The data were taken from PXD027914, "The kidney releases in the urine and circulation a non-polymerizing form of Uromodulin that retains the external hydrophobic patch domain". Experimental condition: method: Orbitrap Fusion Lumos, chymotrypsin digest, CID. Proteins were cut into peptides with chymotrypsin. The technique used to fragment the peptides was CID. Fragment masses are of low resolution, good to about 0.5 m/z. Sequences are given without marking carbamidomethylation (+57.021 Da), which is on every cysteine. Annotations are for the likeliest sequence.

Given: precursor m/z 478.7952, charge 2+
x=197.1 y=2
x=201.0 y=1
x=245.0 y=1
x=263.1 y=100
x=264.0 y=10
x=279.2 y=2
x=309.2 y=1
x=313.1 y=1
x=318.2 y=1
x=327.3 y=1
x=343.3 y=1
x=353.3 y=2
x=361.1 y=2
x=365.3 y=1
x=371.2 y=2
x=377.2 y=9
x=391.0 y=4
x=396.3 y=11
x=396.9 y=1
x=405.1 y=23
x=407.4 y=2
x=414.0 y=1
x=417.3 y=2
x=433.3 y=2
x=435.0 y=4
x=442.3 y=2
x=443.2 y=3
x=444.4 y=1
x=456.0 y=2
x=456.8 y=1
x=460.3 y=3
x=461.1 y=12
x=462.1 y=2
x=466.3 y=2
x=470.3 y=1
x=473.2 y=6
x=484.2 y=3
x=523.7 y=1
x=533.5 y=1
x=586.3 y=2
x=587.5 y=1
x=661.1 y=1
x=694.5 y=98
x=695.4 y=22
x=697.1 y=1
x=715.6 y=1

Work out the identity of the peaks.
263.1 (y2 +PF), 473.2 (y4 +PL), 586.3 (y5 +I), 371.2 (b3 +KIE), 484.2 (b4 +I), 694.5 (b6 +PL), 396.3 (b7(2+) +P), 353.3 (b3-H2O), 466.3 (b4-H2O), 587.5 (y5 M+1), 695.4 (b6 M+1)

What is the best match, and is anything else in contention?
1. KIEIPLPF (confidence 99%)

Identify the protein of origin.
Apolipoprotein B-100 (APOB, P04114), residues 1295 to 1302.

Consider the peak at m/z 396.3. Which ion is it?
The peak at m/z 396.3 belongs to b7(2+), i.e. the first 7 residues (KIEIPLP), charge 2+.

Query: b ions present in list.
b3, b4, b6 and b7.

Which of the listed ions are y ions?
y2, y4 and y5.